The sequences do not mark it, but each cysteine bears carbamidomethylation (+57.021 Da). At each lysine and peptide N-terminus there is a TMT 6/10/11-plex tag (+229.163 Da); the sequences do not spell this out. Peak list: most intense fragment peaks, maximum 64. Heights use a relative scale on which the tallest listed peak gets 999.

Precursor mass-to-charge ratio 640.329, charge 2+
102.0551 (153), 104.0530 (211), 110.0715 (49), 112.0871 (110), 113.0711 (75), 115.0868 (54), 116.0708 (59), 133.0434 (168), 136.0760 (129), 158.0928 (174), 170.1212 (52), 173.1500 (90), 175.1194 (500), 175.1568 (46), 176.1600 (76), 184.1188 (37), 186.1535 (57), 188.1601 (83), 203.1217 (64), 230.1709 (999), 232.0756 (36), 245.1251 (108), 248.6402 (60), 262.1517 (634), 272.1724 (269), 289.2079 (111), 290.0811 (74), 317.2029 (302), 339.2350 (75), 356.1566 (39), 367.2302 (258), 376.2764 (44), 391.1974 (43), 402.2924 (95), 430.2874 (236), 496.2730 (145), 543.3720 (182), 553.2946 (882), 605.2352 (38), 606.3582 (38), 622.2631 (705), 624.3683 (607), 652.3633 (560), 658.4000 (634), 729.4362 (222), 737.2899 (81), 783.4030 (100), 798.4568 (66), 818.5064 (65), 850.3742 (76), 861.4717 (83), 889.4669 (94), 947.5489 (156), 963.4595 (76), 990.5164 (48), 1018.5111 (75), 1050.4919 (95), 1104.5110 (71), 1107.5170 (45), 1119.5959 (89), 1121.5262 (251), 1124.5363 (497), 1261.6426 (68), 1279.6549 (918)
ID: SLLDACESR
Match confidence: almost certain, 99%
Formula: C49[13C]4H91N14[15N]O19S
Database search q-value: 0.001
Protein: Spectrin beta chain, non-erythrocytic 1 (SPTBN1, Q01082)
Species: Homo sapiens
Labelled peaks: y1 175.1194, y2 262.1517, y3 391.1974, y5 622.2631, y6 737.2899, y7 850.3742, y8 963.4595, b1 317.2029, b2 430.2874, b3 543.3720, b4 658.4000, b5 729.4362, b6 889.4669, b7 1018.5111, y1-17 158.0928, y2-17 245.1251, y5-17 605.2352, a1 289.2079, a2 402.2924, a6 861.4717, a7 990.5164, precursor 1279.6549, imm E 102.0551, imm R-17 112.0871, imm C(cam) 133.0434, tag ion 230.1709

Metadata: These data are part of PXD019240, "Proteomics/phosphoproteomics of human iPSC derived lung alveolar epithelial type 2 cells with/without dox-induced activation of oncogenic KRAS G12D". The sample was prepared from Homo sapiens. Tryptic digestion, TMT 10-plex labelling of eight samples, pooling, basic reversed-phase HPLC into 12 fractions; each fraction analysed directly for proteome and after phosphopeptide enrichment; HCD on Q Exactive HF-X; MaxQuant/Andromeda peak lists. Sample conditions: strain: iPSC line with NKX2-1 GFP and SFTPC tdTomato reporters; material: iPSC-derived alveolar epithelial type 2 cells; genotype: doxycycline-inducible KRAS G12D in AAVS1; extract: whole proteome; tmt mix: doxycycline vs vehicle. Proteolysis was carried out with trypsin. Acquisition instrument: Q Exactive HF-X. Multiply charged fragments may be listed at their singly charged m/z, since the data were charge-deconvoluted.